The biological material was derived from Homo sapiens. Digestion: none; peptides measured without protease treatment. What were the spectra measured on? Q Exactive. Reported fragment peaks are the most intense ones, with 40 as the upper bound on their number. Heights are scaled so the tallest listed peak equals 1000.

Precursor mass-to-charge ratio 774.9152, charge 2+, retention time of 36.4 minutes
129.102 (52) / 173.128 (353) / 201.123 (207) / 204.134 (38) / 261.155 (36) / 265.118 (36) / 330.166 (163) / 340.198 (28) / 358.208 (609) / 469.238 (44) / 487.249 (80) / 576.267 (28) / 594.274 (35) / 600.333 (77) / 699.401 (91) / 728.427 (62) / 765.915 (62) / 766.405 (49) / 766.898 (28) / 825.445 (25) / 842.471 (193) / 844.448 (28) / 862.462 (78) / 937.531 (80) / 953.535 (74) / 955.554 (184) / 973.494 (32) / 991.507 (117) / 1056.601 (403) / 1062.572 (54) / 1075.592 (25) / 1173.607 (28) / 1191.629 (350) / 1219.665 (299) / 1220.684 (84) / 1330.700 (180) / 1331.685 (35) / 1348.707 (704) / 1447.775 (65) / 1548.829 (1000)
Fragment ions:
204.13,y2 +GK
261.16,y3 +G
358.21,y4 +P
487.25,y5 +E
600.33,y6 +L
728.43,y7 +K
842.47,y8 +N
955.55,y9 +L
1056.60,y10 +T
1219.67,y11 +Y
1348.71,y12 +E
1447.78,y13 +V
201.12,b2 +TV
330.17,b3 +E
594.27,b5 +YT
1062.57,b9
1191.63,b10 +E
129.10,y1-H2O
340.20,y4-H2O
469.24,y5-H2O
825.45,y8-NH3
1330.70,y12-H2O
1331.69,y12-NH3
576.27,b5-H2O
1173.61,b10-H2O
173.13,a2
765.92,parent-H2O++
766.41,parent-NH3++
1548.83,parent
265.12,YT internal
Putative peptide: TVEYTLNKLEPGGK
ID confidence: confident
PTMs: none; Formula: C69H113N17O23; Calculated mass: 1547.8195 Da; Backbone bonds with an ion: 12 of 13; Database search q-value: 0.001; Measured neutral mass: 1547.816 Da